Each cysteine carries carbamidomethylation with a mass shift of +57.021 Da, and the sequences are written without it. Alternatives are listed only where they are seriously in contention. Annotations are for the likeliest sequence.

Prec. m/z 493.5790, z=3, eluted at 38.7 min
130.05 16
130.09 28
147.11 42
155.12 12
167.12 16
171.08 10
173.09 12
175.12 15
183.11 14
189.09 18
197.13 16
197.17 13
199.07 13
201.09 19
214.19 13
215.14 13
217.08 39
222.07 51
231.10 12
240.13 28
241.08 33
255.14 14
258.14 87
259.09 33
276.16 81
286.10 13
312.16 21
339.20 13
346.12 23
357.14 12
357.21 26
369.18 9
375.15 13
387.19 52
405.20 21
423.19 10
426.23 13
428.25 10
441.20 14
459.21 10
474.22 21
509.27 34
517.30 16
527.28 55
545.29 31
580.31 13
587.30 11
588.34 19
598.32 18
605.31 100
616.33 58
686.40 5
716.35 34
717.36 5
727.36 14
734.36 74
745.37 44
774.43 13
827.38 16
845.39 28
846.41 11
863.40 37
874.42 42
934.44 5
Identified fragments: no assignments
Peptide call: no peptide assigned
Measured neutral mass: 1477.715 Da

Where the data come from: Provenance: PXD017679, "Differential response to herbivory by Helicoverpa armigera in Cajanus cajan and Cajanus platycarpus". The sample comes from Cajanus cajan. Recorded for this sample: material: leaf. Cleaved with trypsin. MS/MS acquired on Q Exactive HF.